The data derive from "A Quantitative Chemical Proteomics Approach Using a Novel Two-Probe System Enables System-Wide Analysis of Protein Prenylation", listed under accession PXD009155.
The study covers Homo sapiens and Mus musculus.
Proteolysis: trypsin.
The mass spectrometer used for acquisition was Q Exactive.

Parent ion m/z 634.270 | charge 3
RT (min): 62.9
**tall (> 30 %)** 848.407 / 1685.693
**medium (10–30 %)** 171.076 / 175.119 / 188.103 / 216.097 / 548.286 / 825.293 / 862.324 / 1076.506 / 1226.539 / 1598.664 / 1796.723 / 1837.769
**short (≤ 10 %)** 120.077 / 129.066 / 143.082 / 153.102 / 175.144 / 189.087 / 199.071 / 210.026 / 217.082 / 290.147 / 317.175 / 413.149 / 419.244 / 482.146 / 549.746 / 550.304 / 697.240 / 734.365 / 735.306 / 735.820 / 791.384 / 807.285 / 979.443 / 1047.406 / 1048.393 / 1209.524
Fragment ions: 175.119 -> y1 +R | 419.244 -> y3 +MI | 548.286 -> y4 +E | 734.365 -> y5 +W | 791.384 -> y6 +G | 848.407 -> y7 +G | 979.443 -> y8 +M | 1076.506 -> y9 +P | 735.306 -> y12++ +QD(na)Q | 1598.664 -> y13 +E | 1685.693 -> y14 +S | 216.097 -> b2 +NT | 697.240 -> b6 | 825.293 -> b7 +Q | 199.071 -> b2-NH3 | 807.285 -> b7-H2O | 188.103 -> a2 | 171.076 -> internal-TS-H2O | 189.087 -> internal-TS | 217.082 -> internal-SE | 482.146 -> internal-SEQD(na)
Proposed peptide: NTSEQDQPMGGWEMIR, carrying a sodium ion in place of a proton (+21.982 Da) at an undetermined site (confidence 0.90)